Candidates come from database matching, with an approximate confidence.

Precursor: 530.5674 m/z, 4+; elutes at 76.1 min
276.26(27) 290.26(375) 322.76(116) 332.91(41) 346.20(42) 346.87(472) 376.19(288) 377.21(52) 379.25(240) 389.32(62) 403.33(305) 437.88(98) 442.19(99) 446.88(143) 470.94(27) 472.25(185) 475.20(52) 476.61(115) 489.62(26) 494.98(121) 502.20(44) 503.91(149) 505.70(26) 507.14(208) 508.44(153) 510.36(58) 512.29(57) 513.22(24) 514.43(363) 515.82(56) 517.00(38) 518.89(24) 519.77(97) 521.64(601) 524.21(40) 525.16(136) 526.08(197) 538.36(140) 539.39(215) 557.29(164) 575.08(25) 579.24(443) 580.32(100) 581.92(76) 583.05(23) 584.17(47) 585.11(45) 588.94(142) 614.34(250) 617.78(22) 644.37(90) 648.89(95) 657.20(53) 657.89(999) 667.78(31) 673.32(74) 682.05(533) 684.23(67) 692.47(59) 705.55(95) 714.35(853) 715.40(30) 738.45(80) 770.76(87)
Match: (+229.16)-IVHILSNAVGEIHMK(+229.16), 0.99
Elemental formula: C90[13C]8H165N23[15N]2O24S | Precursor error: +0.7 ppm | Matched intensity: 78% | Backbone bonds with an ion: 12 of 14 | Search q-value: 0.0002 | Source protein: Amyloid-beta A4 precursor protein-binding family A member 1 (Apba1, B2RUJ5) | Residues: 809-823 | Taxon: Mus musculus
Peak assignments: 657.89 y10^2, 714.35 y11^2, 521.64 y7^2, 682.05 b11^2, 346.87 b4^2, 579.24 b3, 290.26 b3^2, 514.43 y12^3, 403.33 b5^2, 376.19 y1, 614.34 y9^2, 379.25 y4^2, 539.39 b8^2, 507.14 y2, 526.08 parent-H2O^4, 472.25 y6^2, 557.29 y8^2, 503.91 b7^2, 446.88 b6^2, 588.94 b9^2, 322.76 y3^2, 580.32 b3 iso1, 442.19 b2, 644.37 y3, 770.76 y12^2, 738.45 b12^2, 692.47 b4, 377.21 y1 iso1

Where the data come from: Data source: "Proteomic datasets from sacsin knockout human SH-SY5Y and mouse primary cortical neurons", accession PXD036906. Origin (species): Mus musculus. Protein digestion was performed with trypsin. The fragments were produced by CID. MS2 resolution: low (0.5 m/z tolerance).